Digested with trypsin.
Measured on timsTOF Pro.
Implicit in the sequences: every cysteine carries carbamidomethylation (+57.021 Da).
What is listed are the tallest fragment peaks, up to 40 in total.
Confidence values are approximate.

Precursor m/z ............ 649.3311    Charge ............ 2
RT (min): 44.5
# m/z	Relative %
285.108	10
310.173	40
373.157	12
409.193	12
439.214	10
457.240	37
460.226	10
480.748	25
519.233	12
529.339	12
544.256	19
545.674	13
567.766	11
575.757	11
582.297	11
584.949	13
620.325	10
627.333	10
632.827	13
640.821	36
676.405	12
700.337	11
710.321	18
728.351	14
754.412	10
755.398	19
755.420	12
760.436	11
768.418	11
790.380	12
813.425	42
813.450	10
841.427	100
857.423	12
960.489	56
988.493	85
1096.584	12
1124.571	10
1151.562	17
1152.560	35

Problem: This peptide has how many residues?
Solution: Residue count: 10.

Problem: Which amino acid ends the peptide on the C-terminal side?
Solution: K (lysine).

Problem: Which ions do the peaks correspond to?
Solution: 310.173 = y2, 457.240 = y3, 754.412 = y6, 1096.584 = y8, 544.256 = b4, 728.351 = b6, 841.427 = b7, 988.493 = b8, 1151.562 = b9, 710.321 = b6-H2O, 567.766 = b9-NH3++, 813.425 = a7, 640.821 = parent-NH3++

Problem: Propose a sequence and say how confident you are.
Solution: {"NSWRPSLFYK": "very high"}

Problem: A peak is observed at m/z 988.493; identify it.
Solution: mz=988.493; ion=b8; description=the first 8 residues (NSWRPSLF), charge 1+

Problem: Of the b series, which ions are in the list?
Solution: b4, b6, b7, b8 and b9.

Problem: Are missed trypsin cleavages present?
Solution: There are none.

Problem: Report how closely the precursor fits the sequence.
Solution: m/z (calc) = 649.3380; error = -10.7 ppm.